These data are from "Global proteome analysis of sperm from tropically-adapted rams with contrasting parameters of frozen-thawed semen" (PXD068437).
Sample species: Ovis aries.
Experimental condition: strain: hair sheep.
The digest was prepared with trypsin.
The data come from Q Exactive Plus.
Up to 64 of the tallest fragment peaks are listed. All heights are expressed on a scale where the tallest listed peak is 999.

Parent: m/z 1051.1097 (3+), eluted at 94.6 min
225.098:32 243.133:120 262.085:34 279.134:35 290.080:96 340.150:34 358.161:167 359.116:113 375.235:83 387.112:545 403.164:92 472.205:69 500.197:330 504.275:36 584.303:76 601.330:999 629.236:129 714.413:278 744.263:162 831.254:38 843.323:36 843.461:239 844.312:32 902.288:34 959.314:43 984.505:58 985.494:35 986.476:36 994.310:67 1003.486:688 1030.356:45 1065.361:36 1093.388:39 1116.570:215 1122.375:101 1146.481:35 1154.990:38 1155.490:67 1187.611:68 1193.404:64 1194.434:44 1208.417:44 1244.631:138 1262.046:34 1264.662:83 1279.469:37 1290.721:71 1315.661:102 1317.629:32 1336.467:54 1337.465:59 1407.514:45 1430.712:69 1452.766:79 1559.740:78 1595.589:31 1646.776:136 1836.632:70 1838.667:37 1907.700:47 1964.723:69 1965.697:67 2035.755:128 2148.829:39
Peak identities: int. SH = 225.098; int. LE = 243.133; int. C[Carbamidomethyl]E-CO = 262.085; int. C[Carbamidomethyl]E = 290.080; int. LED-H2O = 340.150; int. LED = 358.161; a3 = 359.116; y3 = 375.235; b3 = 387.112; int. IC[Carbamidomethyl]E = 403.164; a4 = 472.205; b4 = 500.197; y4 = 504.275; y5-NH3 = 584.303; y5 = 601.330; b5 = 629.236; y6 = 714.413; b6 = 744.263; b7 = 843.323; y7 = 843.461; y8-H2O = 985.494; y8-NH3 = 986.476; y8 = 1003.486; y9 = 1116.570; y20-NH3^2+ = 1146.481; y20^2+ = 1154.990; y20^2+ iso1 = 1155.490; y10 = 1187.611; y11 = 1244.631; y22^2+ = 1262.046; y12 = 1315.661; y13 = 1430.712; y14 = 1559.740; y15 = 1646.776; b15 = 1836.632; b16 = 1907.700; b17 = 1964.723; b18 = 2035.755; b19 = 2148.829
Possible identities:
1. C[Pyro-carbamidomethyl]GWLEDVYDC[Carbamidomethyl]SHSEDAGAIC[Carbamidomethyl]EIPETVR (0.70)
2. something unlisted (0.30)
Measured neutral mass: 3150.307 Da